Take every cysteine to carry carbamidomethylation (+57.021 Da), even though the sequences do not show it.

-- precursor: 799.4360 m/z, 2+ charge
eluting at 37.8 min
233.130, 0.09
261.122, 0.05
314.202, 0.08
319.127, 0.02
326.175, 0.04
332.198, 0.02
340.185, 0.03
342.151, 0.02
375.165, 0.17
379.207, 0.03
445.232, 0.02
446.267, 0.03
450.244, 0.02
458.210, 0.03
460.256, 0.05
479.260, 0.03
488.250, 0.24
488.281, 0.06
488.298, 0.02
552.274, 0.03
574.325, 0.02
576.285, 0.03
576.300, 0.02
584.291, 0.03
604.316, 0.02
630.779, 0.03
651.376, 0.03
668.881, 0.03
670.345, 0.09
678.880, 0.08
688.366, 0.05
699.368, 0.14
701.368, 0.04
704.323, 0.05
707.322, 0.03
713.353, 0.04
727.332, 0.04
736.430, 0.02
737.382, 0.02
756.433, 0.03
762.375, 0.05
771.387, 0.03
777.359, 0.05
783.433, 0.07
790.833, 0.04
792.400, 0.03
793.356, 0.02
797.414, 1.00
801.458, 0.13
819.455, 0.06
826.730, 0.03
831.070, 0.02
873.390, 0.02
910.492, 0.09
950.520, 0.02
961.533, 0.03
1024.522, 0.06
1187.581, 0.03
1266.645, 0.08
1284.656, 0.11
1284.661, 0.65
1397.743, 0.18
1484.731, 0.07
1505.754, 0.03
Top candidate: TVIPYNLPPDEIAR
Match probability: 90%
PTMs: none
Molecular formula: C73H116N18O22
Bond coverage: 6 of 13
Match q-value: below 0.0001
Taxon: Caulobacter vibrioides
Observed mass: 1596.857 Da
Stretches of unproven order: T1-V2, P4-Y5, P8-D10, E11-R14
Annotated peaks: internal-PY-CO at 233.130; internal-PY at 261.122; b3 at 314.202; internal-PYN at 375.165; internal-IPYN at 488.250; y4 at 488.281; b5 at 574.325; b6-H2O at 670.345; b6 at 688.366; y12^2 at 699.368; b7-H2O at 783.433; y7 at 797.414; b7 at 801.458; y8 at 910.492; y9 at 1024.522; y11-H2O at 1266.645; y11 at 1284.661; y12 at 1397.743

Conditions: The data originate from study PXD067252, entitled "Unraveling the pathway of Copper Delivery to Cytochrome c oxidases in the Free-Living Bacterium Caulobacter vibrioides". The analysed material came from Caulobacter vibrioides NA1000. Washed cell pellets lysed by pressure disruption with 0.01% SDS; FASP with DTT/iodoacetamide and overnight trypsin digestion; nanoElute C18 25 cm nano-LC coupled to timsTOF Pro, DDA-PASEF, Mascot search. Conditions of this sample: strain: NA1000; material: whole cells. Digestion enzyme: trypsin. Mass spectrometer: timsTOF Pro.